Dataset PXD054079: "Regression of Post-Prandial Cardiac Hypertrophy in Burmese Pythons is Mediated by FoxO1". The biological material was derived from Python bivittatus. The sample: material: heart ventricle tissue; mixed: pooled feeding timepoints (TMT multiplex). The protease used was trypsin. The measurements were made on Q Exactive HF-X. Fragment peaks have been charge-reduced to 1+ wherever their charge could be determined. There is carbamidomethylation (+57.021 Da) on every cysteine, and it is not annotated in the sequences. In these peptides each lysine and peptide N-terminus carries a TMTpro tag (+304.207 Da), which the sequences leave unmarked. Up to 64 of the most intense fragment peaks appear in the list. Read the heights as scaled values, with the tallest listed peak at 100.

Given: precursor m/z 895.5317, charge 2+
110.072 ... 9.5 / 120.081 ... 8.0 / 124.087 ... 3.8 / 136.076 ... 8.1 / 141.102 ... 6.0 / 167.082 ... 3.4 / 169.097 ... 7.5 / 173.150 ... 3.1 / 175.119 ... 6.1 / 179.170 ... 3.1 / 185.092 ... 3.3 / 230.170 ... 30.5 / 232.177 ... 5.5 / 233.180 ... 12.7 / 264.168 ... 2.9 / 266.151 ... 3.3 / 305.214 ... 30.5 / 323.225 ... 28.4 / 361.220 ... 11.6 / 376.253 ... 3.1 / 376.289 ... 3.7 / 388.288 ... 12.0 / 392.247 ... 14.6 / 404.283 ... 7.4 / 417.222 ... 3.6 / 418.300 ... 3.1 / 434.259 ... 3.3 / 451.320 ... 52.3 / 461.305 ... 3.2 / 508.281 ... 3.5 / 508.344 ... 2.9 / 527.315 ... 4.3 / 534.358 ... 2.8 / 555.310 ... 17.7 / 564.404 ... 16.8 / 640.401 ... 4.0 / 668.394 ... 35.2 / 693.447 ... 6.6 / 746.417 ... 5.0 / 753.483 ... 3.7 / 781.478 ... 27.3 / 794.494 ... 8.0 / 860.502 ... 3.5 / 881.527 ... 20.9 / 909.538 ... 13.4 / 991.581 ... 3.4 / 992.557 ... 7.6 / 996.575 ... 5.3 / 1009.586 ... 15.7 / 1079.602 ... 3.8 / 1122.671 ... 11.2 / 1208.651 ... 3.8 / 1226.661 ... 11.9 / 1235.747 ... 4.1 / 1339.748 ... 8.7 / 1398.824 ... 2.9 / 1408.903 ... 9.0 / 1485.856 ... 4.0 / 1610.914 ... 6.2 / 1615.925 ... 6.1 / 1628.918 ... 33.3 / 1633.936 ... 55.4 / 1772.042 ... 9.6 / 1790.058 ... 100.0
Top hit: SYLIQSTELK (confident, 99%)
Mods: only the fixed ones | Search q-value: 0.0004 | Protein's organism: Python bivittatus
Annotated peaks:
110.072 ... 9.5 [?] / 120.081 ... 8.0 [?] / 124.087 ... 3.8 [?] / 136.076 ... 8.1 [immonium Y] / 141.102 ... 6.0 [?] / 167.082 ... 3.4 [?] / 169.097 ... 7.5 [?] / 173.150 ... 3.1 [?] / 175.119 ... 6.1 [?] / 179.170 ... 3.1 [?] / 185.092 ... 3.3 [?] / 230.170 ... 30.5 [?] / 232.177 ... 5.5 [?] / 233.180 ... 12.7 [?] / 264.168 ... 2.9 [?] / 266.151 ... 3.3 [?] / 305.214 ... 30.5 [cleaved tag] / 323.225 ... 28.4 [?] / 361.220 ... 11.6 [?] / 376.253 ... 3.1 [?] / 376.289 ... 3.7 [?] / 388.288 ... 12.0 [?] / 392.247 ... 14.6 [b1] / 404.283 ... 7.4 [?] / 417.222 ... 3.6 [?] / 418.300 ... 3.1 [?] / 434.259 ... 3.3 [?] / 451.320 ... 52.3 [y1] / 461.305 ... 3.2 [?] / 508.281 ... 3.5 [?] / 508.344 ... 2.9 [?] / 527.315 ... 4.3 [a2] / 534.358 ... 2.8 [?] / 555.310 ... 17.7 [b2] / 564.404 ... 16.8 [y2] / 640.401 ... 4.0 [a3] / 668.394 ... 35.2 [b3] / 693.447 ... 6.6 [y3] / 746.417 ... 5.0 [?] / 753.483 ... 3.7 [a4] / 781.478 ... 27.3 [b4] / 794.494 ... 8.0 [y4] / 860.502 ... 3.5 [?] / 881.527 ... 20.9 [y5] / 909.538 ... 13.4 [b5] / 991.581 ... 3.4 [y6-H2O] / 992.557 ... 7.6 [y6-NH3] / 996.575 ... 5.3 [b6] / 1009.586 ... 15.7 [y6] / 1079.602 ... 3.8 [b7-H2O] / 1122.671 ... 11.2 [y7] / 1208.651 ... 3.8 [b8-H2O] / 1226.661 ... 11.9 [b8] / 1235.747 ... 4.1 [y8] / 1339.748 ... 8.7 [b9] / 1398.824 ... 2.9 [y9] / 1408.903 ... 9.0 [?] / 1485.856 ... 4.0 [?] / 1610.914 ... 6.2 [?] / 1615.925 ... 6.1 [?] / 1628.918 ... 33.3 [?] / 1633.936 ... 55.4 [?] / 1772.042 ... 9.6 [?] / 1790.058 ... 100.0 [parent]